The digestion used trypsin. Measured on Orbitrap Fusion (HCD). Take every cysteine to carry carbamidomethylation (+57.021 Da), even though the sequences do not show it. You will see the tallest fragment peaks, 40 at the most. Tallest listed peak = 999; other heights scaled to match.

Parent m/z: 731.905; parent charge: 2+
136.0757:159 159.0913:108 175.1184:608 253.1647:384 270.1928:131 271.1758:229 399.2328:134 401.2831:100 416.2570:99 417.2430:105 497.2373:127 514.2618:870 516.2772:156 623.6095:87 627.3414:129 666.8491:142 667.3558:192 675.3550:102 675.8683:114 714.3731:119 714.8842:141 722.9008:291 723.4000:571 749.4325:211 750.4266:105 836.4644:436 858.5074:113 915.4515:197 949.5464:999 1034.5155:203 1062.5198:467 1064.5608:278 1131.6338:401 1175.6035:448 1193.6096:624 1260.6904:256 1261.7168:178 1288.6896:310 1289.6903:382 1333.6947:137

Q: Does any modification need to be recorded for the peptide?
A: No.

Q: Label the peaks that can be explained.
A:
175.1184 → y1
253.1647 → b2-NH3
270.1928 → b2
271.1758 → y2-NH3
399.2328 → b3
401.2831 → y3
497.2373 → b4-NH3
514.2618 → b4
627.3414 → b5
666.8491 → y12-NH3 2+
667.3558 → y12-NH3 2+ iso1
675.3550 → y12 2+
714.3731 → b6
722.9008 → precursor-H2O 2+
723.4000 → precursor-NH3 2+
749.4325 → y7
836.4644 → y8
915.4515 → b9
949.5464 → y9
1062.5198 → b10
1064.5608 → y10
1175.6035 → b11
1193.6096 → y11
1260.6904 → a12
1288.6896 → b12
1289.6903 → b12 iso1

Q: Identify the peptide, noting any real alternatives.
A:
1) IREDLSSGGFILR | near certain, 99%

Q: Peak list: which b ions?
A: b2, b3, b4, b5, b6, b9, b10, b11 and b12.

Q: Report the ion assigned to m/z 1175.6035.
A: The signal at m/z 1175.6035 is annotated b11: the first 11 residues (IREDLSSGGFI), charge 1+.

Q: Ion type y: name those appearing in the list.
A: y1, y3, y7, y8, y9, y10, y11 and y12.